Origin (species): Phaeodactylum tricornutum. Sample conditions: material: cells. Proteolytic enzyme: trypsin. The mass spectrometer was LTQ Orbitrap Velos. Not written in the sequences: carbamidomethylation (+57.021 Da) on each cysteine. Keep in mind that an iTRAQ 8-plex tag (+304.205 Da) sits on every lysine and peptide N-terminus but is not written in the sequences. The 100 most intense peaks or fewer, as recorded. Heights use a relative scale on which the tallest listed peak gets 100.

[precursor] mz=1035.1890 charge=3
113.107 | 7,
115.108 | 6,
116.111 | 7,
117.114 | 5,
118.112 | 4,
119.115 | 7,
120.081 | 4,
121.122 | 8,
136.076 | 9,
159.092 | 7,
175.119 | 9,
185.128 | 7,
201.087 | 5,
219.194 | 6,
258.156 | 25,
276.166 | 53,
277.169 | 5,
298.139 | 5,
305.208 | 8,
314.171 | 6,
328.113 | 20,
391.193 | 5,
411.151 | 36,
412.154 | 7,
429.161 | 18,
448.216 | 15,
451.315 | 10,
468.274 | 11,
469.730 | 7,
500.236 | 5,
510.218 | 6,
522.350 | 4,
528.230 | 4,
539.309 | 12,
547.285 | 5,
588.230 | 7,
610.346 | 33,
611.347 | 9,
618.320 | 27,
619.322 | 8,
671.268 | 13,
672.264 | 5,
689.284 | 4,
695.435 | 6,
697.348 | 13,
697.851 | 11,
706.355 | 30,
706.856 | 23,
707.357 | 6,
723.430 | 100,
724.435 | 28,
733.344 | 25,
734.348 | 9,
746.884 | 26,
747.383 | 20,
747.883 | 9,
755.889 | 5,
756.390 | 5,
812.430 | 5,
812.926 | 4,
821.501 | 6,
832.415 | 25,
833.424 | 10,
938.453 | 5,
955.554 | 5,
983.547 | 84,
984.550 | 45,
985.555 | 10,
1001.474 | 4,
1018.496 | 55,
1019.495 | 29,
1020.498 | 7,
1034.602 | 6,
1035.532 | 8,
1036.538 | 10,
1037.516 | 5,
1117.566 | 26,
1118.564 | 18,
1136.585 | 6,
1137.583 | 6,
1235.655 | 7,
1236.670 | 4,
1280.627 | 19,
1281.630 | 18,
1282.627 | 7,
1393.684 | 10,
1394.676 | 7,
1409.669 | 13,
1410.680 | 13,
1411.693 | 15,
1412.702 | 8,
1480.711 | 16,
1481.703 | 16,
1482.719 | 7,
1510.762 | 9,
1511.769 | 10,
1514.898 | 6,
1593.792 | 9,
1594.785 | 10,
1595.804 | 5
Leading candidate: YAALPYPDDTVLAEYVWVDAVGN(deam)TR (0.99)
PTMs: deamidation on N23
Theoretical neutral mass: 3102.5493 Da
Share of listed intensity explained: 74%
Cleavages seen: 20 of 24
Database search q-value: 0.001
Source protein: Uncharacterized protein (PTTT1_LOCUS15413, A0A8J9TA02)
Neutral mass: 3102.545 Da
Residues whose order the peaks leave open: P5-Y6, P7-T10
Peak assignments:
113.11: reporter ion
115.11: reporter ion
116.11: reporter ion
117.11: reporter ion
118.11: reporter ion
119.12: reporter ion
121.12: reporter ion
136.08: immonium Y
159.09: immonium W
175.12: y1
185.13: internal AL
201.09: internal AE
258.16: y2-H2O
276.17: y2
277.17: y2 M+1
314.17: internal LAE
328.11: internal PDD
391.19: y3
429.16: internal PDDT
448.22: y4
468.27: b1
528.23: internal PDDTV
539.31: b2
547.29: y5
588.23: internal PYPDD
610.35: b3
611.35: b3 M+1
618.32: y6
619.32: y6 M+1
695.44: a4
723.43: b4
724.44: b4 M+1
733.34: y7
734.35: y7 M+1
832.42: y8
833.42: y8 M+1
955.55: a6
983.55: b6
984.55: b6 M+1
985.56: b6 M+2
1001.47: y9-NH3
1018.50: y9
1019.50: y9 M+1
1020.50: y9 M+2
1117.57: y10
1118.56: y10 M+1
1280.63: y11
1281.63: y11 M+1
1282.63: y11 M+2
1393.68: b10-H2O
1394.68: b10-H2O M+1
1409.67: y12
1410.68: y12 M+1
1411.69: b10
1412.70: b10 M+1
1480.71: y13
1481.70: y13 M+1
1482.72: y13 M+2
1510.76: b11
1511.77: b11 M+1
1593.79: y14
1594.79: y14 M+1